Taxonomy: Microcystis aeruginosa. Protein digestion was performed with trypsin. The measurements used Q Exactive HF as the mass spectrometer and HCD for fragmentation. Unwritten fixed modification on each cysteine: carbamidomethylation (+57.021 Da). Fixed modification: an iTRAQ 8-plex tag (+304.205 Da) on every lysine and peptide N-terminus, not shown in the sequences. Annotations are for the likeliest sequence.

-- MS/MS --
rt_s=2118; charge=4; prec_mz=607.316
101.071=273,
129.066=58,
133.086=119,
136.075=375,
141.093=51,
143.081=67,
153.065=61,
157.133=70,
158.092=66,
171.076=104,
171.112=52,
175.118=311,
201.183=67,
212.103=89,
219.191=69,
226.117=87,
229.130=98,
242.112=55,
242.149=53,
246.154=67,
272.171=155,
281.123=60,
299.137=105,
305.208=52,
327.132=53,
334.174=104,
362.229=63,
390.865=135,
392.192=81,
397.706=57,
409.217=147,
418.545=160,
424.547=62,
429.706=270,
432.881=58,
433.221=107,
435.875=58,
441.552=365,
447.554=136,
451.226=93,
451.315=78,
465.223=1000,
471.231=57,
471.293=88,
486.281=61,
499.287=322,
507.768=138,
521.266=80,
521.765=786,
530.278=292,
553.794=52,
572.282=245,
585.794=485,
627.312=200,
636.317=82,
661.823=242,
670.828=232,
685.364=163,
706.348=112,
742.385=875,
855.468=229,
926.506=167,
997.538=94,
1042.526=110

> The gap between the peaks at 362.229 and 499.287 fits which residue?
Observed difference: 137.058. Matching residue: histidine (H). Residue mass: 137.059.

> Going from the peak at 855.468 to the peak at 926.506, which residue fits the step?
Gap 71.038: alanine (A), residue mass 71.037.

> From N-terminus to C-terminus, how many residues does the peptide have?
20 residues in total.

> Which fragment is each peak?
175.12 [y1 +R], 246.15 [y2 +A], 409.22 [y3 +Y], 572.28 [y4 +Y], 685.36 [y5 +L], 742.39 [y6 +G], 855.47 [y7 +L], 926.51 [y8 +A], 997.54 [y9 +A], 362.23 [b1 +G], 499.29 [b2 +H], 429.71 [b5++ +PM(+15.99)D], 465.22 [b6++ +A], 1042.53 [b7 +L], 521.77 [b7++], 585.79 [b8++ +Q], 636.32 [b9++ +T], 158.09 [y1-NH3], 229.13 [y2-NH3], 392.19 [y3-NH3], 627.31 [b9-H2O++], 670.83 [b10-H2O++], 706.35 [b11-H2O++], 471.29 [a2], 143.08 [internal AA], 171.11 [internal LG], 242.15 [internal LQ], 299.14 [internal YY-CO], 327.13 [internal YY], 334.17 [internal GLY], 101.07 [immonium Q], 136.08 [immonium Y]

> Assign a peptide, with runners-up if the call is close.
GHPM(+15.99)DALQTSAAALGLYYAR (prob. 0.99)

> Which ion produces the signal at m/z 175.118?
m/z 175.118, ion y1, the last residue (R), charge 1+.

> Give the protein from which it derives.
Citrate synthase (MAE_05230, B0JP34), residues 92 to 111.